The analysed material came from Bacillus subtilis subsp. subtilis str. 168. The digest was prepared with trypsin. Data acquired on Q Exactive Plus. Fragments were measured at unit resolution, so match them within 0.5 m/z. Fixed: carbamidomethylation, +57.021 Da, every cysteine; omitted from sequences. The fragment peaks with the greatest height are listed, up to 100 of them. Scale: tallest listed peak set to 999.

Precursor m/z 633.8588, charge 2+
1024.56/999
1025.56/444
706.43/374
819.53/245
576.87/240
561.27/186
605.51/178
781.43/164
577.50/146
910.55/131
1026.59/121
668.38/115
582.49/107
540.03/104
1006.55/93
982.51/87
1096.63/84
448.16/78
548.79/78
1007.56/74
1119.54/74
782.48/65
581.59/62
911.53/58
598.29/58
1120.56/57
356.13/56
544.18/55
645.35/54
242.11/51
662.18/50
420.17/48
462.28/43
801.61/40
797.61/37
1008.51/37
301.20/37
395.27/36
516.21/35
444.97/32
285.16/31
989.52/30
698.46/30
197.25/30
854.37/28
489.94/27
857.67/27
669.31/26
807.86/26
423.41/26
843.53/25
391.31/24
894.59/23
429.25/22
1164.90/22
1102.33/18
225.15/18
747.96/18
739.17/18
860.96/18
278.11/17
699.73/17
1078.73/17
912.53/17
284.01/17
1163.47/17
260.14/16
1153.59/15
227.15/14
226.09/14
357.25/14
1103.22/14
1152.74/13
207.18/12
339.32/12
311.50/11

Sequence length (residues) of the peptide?
Its length is 11 residues.

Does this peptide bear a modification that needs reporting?
No modifications to list.

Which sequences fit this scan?
AVNYLTPIFTK, 0.99

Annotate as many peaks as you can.
  395.27 y3 +FTK
  605.51 y5 +PI
  706.43 y6 +T
  819.53 y7 +L
  982.51 y8 +Y
  1096.63 y9 +N
  548.79 y9++
  285.16 b3 +AVN
  448.16 b4 +Y
  561.27 b5 +L
  540.03 y9-H2O++
  645.35 b6-NH3
  420.17 a4

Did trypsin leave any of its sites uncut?
Missed cleavages: none.

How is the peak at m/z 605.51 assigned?
What appears at m/z 605.51 is y5, namely the last 5 residues (PIFTK), charge 1+.

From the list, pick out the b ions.
b3, b4 and b5.